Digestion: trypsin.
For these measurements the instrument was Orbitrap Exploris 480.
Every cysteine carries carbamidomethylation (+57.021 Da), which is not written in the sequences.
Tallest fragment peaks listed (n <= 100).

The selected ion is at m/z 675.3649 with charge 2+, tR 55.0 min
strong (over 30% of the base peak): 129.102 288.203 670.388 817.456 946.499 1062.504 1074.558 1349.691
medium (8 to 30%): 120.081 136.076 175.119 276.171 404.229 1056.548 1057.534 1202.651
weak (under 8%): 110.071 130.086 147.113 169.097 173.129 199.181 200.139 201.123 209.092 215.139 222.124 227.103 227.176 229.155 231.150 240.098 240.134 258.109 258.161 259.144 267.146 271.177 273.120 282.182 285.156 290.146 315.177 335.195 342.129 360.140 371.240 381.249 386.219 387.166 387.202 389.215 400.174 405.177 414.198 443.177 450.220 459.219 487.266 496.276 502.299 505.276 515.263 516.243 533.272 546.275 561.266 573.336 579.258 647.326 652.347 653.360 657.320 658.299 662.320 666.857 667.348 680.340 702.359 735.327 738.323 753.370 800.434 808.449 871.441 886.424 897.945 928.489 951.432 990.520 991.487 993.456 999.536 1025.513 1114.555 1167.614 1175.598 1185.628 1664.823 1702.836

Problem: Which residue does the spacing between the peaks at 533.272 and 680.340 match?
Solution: The match is phenylalanine (F): gap 147.068, residue mass 147.068.

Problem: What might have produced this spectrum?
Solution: {"FKQEFPAIVDR": "firm, 99%"}

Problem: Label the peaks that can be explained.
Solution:
Imm-F: 120.081
int PA: 169.097
y1+: 175.119
int QE-H2O: 240.098
int QE: 258.109
b2-H2O+: 258.161
b2-NH3+: 259.144
y2-NH3+: 273.120
b2+: 276.171
int PAI: 282.182
y2+: 290.146
int PAIV: 381.249
b3-H2O+: 386.219
int QEF-H2O: 387.166
b3-NH3+: 387.202
y3+: 389.215
b3+: 404.229
int QEF: 405.177
int PAIVD: 496.276
y4+: 502.299
a4+: 505.276
b4-H2O+: 515.263
b4-NH3+: 516.243
b4+: 533.272
y5+: 573.336
a5+: 652.347
y6-NH3+: 653.360
p-NH3++: 666.857
y6+: 670.388
b5+: 680.340
y7-NH3+: 800.434
y7+: 817.456
y8-H2O+: 928.489
y8+: 946.499
y9-H2O+: 1056.548
y9-NH3+: 1057.534
y9+: 1074.558
y10-NH3+: 1185.628
y10+: 1202.651